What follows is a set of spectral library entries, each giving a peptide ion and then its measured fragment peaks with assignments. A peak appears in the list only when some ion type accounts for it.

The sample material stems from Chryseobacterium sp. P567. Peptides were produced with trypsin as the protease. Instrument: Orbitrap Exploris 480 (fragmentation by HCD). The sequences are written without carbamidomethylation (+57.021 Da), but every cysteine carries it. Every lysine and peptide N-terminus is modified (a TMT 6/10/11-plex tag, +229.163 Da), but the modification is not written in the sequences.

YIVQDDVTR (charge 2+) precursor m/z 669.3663
(963.4967 100%) "b6";(375.2348 80%) "y3";(490.2615 68%) "y4";(230.1699 64%) "tag ion";(175.1187 62%) "y1"
(393.2334 55%) "b1";(506.3170 49%) "b2";(605.3853 46%) "b3";(945.4975 39%) "y8";(848.4696 39%) "b5"
(832.4136 31%) "y7";(259.1398 26%) "y2-NH3";(365.2384 22%) "a1";(1062.5648 16%) "b7";(733.4435 15%) "b4"
(733.3470 14%) "y6";(158.0922 12%) "y1-NH3";(276.1663 10%) "y2";(478.3217 10%) "a2";(359.1194 9%) "int QDD"
(660.3622 8%) "precursor-H2O 2+";(605.2933 8%) "y5";(458.1870 6%) "int VQDD";(112.0867 6%) "imm. R-NH3";(473.2344 5%) "y4-NH3"
(660.8551 5%) "precursor-NH3 2+";(1034.5723 4%) "a7";(358.2084 4%) "y3-NH3";(577.3918 4%) "a3";(201.1231 4%) "int VT"
(244.0928 4%) "int QD";(716.3193 4%) "y6-NH3";(228.1339 3%) "int VQ";(588.2624 3%) "y5-NH3";(357.2247 2%) "y3-H2O"
(173.1282 2%) "int VT-CO";(343.1608 2%) "int VQD";(472.2510 2%) "y4-H2O";(715.3351 2%) "y6-H2O";(1145.5980 2%) "b8-H2O"
(330.1289 2%) "int DDV";(187.1071 2%) "int DV-CO";(705.4466 2%) "a4";(316.1502 2%) "int DVT";(157.1080 1%) "y1-H2O"
(928.4743 1%) "y8-NH3";(215.1022 1%) "int DV";(831.4421 1%) "b5-NH3";(1045.5396 1%) "b7-NH3";(587.2756 1%) "y5-H2O"
Chance of being right: 0.99

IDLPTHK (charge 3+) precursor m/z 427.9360
(458.2809 100%) "b2";(376.2756 75%) "y1";(571.3648 68%) "b3";(110.0710 59%) "imm. H";(257.1708 49%) "y2 2+"
(513.3339 45%) "y2";(230.1700 35%) "tag ion";(614.3823 22%) "y3";(769.4643 13%) "b5";(356.2223 11%) "y4 2+"
(543.3708 9%) "a3";(711.4329 9%) "y4";(343.2539 8%) "b1";(307.6947 8%) "y3 2+";(751.4540 8%) "b5-H2O"
(668.4183 5%) "b4";(421.9326 5%) "precursor-H2O 3+";(741.4702 5%) "a5";(171.1127 5%) "int PT-CO";(315.2583 4%) "a1"
(298.6894 4%) "y3-H2O 2+";(412.7629 4%) "y5 2+";(596.3723 4%) "y3-H2O";(403.7585 3%) "y5-H2O 2+";(199.1077 2%) "int PT"
(495.3231 2%) "y2-H2O";(359.2490 2%) "y1-NH3";(181.0971 2%) "int PT-H2O";(347.2156 2%) "y4-H2O 2+";(239.1136 2%) "int TH"
(453.7646 1%) "b6 2+";(693.4217 1%) "y4-H2O"
Chance of being right: 0.99